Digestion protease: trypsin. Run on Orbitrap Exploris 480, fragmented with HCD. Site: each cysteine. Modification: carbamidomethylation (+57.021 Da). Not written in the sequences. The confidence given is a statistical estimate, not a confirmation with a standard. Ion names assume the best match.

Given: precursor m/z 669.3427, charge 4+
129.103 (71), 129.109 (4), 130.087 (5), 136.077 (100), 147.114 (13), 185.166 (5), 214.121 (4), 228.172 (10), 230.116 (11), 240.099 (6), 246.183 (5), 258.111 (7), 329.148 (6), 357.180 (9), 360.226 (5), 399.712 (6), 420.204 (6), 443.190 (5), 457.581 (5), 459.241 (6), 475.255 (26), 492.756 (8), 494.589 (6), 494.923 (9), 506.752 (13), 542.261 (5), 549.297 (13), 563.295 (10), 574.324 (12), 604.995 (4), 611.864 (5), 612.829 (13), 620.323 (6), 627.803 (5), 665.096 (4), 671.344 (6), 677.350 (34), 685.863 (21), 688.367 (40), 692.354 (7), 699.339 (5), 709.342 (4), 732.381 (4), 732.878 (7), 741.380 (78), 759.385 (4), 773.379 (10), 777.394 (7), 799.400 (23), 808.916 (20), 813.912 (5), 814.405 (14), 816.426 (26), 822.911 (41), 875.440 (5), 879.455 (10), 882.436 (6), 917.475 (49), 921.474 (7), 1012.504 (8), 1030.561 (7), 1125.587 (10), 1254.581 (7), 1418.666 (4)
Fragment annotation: 147.114 -> y1 +K | 246.183 -> y2 +V | 360.226 -> y3 +N | 475.255 -> y4 +D | 574.324 -> y5 +V | 688.367 -> y6 +N | 816.426 -> y7 +Q | 917.475 -> y8 +T | 459.241 -> y8^2 | 1030.561 -> y9 +L | 692.354 -> y18^3 | 228.172 -> b2 +VK | 875.440 -> b8 | 1012.504 -> b9 +H | 506.752 -> b9^2 | 1125.587 -> b10 +I | 563.295 -> b10^2 | 612.829 -> b11^2 +V | 677.350 -> b12^2 +E | 741.380 -> b13^2 +Q | 494.589 -> b13^3 | 822.911 -> b14^2 +Y | 879.455 -> b15^2 +L | 620.323 -> b16^3 +T | 129.103 -> y1-18 | 130.087 -> y1-17 | 671.344 -> y6-17 | 799.400 -> y7-17 | 399.712 -> y7-18^2 | 732.381 -> b13-18^2 | 813.912 -> b14-18^2 | 814.405 -> b14-17^2 | 921.474 -> b16-17^2 | 665.096 -> prec-17^4 | 214.121 -> int(NV) | 230.116 -> int(TQ) | 240.099 -> int(EQ-18) | 258.111 -> int(EQ) | 329.148 -> int(NVD) | 357.180 -> int(VEQ) | 443.190 -> int(NVDN) | 136.077 -> imm Y | 494.923 -> b13^3 M+1 | 732.878 -> b13-18^2 M+1
Peptide: VKKEDGSMHIVEQYLTQNVDNVK - almost certain, 99%
Elemental formula: C115H188N32O39S; Calculated mass: 2673.3432 Da; Precursor error: -0.6 ppm; Intensity explained: 83%; Backbone bonds with an ion: 17 of 22